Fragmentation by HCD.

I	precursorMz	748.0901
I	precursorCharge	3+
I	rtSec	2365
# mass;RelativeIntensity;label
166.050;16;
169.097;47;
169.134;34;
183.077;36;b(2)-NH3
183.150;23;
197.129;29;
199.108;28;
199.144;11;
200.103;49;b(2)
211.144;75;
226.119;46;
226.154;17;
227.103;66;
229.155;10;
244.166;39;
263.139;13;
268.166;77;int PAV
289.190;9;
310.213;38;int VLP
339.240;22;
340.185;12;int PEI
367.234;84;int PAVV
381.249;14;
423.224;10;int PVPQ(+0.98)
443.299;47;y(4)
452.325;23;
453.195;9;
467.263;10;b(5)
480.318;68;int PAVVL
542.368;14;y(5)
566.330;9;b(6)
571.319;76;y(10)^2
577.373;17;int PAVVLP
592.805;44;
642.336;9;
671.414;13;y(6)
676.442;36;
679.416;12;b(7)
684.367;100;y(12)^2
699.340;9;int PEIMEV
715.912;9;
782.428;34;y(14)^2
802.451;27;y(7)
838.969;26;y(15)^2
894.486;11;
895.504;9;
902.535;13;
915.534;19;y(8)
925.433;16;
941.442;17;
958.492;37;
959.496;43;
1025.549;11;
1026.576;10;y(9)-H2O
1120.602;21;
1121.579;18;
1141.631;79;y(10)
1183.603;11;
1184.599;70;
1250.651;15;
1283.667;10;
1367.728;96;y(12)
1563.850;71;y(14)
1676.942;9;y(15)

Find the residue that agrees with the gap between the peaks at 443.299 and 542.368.
Here the gap is 99.069, a match for valine (V) with its residue mass of 99.068.

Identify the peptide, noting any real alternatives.
AQPAVVLPVPQ(+0.98)PEIMEVPKAK 0.99